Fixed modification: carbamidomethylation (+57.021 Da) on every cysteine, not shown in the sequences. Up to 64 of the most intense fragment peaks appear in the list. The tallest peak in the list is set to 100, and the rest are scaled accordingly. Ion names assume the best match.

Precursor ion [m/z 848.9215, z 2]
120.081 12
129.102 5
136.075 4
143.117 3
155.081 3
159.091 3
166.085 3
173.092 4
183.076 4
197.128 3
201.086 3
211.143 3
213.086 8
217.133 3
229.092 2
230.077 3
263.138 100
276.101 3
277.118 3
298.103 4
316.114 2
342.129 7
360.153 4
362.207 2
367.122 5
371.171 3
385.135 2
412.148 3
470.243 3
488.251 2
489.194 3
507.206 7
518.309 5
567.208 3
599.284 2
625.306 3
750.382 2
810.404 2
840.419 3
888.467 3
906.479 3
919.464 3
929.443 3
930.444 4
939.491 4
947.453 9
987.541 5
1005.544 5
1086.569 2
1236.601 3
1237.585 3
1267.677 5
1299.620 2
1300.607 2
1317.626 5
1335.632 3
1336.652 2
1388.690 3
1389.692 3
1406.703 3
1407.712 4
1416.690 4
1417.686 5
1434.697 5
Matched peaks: y1 +F (166.09); y2 +P (263.14); y3 +V (362.21); y7 (750.38); y12 (1267.68); b2 +EA (201.09); b3 +D (316.11); b8 (810.40); b9 +H (947.45); b13 (1335.63); b14 +V (1434.70); y5-H2O (488.25); b2-H2O (183.08); b3-H2O (298.10); b4-H2O (412.15); b6-NH3 (567.21); b9-H2O (929.44); b13-H2O (1317.63); b14-H2O (1416.69); b14-NH3 (1417.69); a2 (173.09); a9 (919.46); a14 (1406.70); PG internal (155.08); VP internal (197.13); DN internal (230.08); PGILH internal (518.31); immonium F (120.08); a14 iso1 (1407.71)
Rank 1: EADNPGILHPFGSVPF (0.99)
Modified residues: none
Molecular formula: C79H113N19O23
Mass error: +1.6 ppm
Explained intensity: 63%
Backbone bonds with an ion: 8 of 15
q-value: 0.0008
Observed mass: 1695.828 Da
Specificity: one end was not made by the enzyme
Order not fixed by the main ion series: E1-A2, P5-L8, P10-S13

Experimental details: Conditions of this sample: material: liver. Digestion: trypsin. Which fragmentation method? HCD.